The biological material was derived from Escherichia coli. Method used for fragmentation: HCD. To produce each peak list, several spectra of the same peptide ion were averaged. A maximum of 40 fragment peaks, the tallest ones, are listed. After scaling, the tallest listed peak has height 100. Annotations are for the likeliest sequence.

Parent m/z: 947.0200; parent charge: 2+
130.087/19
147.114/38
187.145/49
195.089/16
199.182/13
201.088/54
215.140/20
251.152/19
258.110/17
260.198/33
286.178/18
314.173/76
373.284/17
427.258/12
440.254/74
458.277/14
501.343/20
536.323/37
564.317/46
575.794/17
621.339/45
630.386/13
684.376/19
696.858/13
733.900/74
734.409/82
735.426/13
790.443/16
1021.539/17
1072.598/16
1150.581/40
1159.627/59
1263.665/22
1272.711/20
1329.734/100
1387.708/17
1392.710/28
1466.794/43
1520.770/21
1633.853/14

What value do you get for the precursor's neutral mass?
The neutral mass is 1892.025 Da, from (m/z − 1.00728) × 2.

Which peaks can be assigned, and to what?
ion	m/z
y1	147.114
y2	260.198
y3	373.284
y4	501.343
y5	630.386
y9	1072.598
y10	1159.627
y11	1272.711
y12	1329.734
y13	1466.794
y13(2+)	733.900
y14(2+)	790.443
b2	201.088
b3	314.173
b4	427.258
b5	564.317
b6	621.339
b10	1021.539
b11	1150.581
b11(2+)	575.794
b12	1263.665
b13	1392.710
b13(2+)	696.858
b14	1520.770
b15	1633.853
y1-17	130.087
a3	286.178
a5	536.323
internal-HG	195.089
internal-LH	251.152
internal-EQ	258.110
y13(2+) M+1	734.409

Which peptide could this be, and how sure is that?
AEILHGISAEELEQLIK
Confidence: very strong

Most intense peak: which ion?
The peak at m/z 1329.734 is y12: the last 12 residues (GISAEELEQLIK), charge 1+.

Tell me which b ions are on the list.
b2, b3, b4, b5, b6, b10, b11, b12, b13, b14 and b15.

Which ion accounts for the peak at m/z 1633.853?
m/z 1633.853 is b15: the first 15 residues (AEILHGISAEELEQL), charge 1+.

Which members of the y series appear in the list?
y1, y2, y3, y4, y5, y9, y10, y11, y12, y13 and y14.